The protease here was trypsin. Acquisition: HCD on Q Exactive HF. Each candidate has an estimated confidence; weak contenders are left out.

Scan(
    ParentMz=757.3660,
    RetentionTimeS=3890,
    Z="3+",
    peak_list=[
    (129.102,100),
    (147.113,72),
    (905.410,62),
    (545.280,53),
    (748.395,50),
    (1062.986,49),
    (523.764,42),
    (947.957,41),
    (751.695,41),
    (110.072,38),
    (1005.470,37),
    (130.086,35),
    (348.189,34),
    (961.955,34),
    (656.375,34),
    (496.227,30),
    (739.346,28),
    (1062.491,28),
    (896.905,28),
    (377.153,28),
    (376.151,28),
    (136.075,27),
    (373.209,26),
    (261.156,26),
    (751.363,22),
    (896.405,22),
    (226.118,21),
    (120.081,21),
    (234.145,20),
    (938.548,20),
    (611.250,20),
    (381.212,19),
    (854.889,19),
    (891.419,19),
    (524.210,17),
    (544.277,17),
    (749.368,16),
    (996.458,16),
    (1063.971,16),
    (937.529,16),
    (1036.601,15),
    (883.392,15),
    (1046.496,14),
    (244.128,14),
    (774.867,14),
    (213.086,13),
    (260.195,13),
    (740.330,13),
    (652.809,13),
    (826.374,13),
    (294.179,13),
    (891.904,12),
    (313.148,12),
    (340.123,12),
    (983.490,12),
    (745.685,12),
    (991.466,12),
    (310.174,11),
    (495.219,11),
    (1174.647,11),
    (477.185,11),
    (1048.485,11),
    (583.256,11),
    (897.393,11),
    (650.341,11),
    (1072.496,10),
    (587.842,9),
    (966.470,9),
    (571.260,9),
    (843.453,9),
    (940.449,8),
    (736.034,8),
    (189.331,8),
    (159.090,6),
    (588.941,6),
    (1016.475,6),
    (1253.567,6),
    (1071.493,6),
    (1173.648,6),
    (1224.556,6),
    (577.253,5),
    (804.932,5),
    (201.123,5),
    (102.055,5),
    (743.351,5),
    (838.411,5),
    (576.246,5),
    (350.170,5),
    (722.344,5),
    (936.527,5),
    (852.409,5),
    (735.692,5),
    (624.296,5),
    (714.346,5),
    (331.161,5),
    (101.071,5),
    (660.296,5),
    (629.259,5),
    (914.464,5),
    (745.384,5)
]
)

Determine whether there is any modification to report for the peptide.
Nope.

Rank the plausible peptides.
* AFVRRDWDNSGPFCGTISNK | 99%

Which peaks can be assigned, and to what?
147.113 y1 +K
261.156 y2 +N
348.189 y3 +S
310.174 y6 2+ +GTI
722.344 y7 +C
966.470 y9 +PF
1224.556 y12 +NSG
373.209 b6 2+
523.764 b8 2+ +WD
624.296 b10 2+ +NS
652.809 b11 2+ +G
774.867 b13 2+ +PF
826.374 b14 2+ +C
854.889 b15 2+ +G
905.410 b16 2+ +T
961.955 b17 2+ +I
1005.470 b18 2+ +S
1062.491 b19 2+ +N
129.102 y1-H2O
130.086 y1-NH3
244.128 y2-NH3
331.161 y3-NH3
914.464 b7-NH3
896.405 b16-H2O 2+
896.905 b16-NH3 2+
996.458 b18-H2O 2+
751.363 p-H2O 3+
751.695 p-NH3 3+
120.081 imm F
159.090 imm W
1062.986 b19 2+ isotope

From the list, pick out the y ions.
y1, y2, y3, y6, y7, y9 and y12.

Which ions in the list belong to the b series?
b6, b8, b10, b11, b13, b14, b15, b16, b17, b18 and b19.

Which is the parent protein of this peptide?
Protein PALS2 (Pals2, Q9JLB0), residues 298 to 317.